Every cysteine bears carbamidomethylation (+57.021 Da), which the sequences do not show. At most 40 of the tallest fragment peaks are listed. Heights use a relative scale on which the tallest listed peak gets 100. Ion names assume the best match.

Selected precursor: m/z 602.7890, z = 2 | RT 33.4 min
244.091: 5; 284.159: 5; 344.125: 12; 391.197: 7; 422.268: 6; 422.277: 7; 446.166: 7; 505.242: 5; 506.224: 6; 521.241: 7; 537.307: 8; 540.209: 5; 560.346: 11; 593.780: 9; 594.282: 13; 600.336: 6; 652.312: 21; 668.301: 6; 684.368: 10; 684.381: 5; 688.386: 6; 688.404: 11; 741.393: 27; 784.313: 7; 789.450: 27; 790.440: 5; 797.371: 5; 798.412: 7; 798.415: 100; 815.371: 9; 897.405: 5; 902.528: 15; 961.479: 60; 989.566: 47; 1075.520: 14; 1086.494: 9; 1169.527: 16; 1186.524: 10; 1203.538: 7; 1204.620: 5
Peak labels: y3 +KFK (422.277), y4 +D (537.307), y5 +F (684.368), y6 +G (741.393), y7 +G (798.415), y8 +Y (961.479), y9 +N (1075.520), b2 +EN (244.091), y7-NH3++ (391.197), b4-H2O (446.166), prec-H2O++ (593.780), prec-H2O++ isotope (594.282)
Best hit: ENYGGFDKFK
How sure: 99%
PTMs: none
Elemental formula: C56H77N13O17
Calculated mass: 1203.5560 Da
Intensity explained: 48%
Bonds covered: 7 of 9
Observed mass: 1203.563 Da
Residues the ladder does not order: K8-K10

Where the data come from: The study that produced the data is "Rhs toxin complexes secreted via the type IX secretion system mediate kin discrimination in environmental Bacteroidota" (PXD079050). The sample is from Chryseobacterium nematophagum. Overnight culture supernatants were filtered and proteins precipitated with TCA, then digested with trypsin by FASP. Peptides were run by nanoLC on a C18 Aurora column coupled to a timsTOF HT in DDA-PASEF mode. Conditions of this sample: material: culture supernatant (secreted proteins); time: overnight culture; extract: TCA precipitation. Proteins were proteolysed with trypsin. Data acquired on timsTOF HT.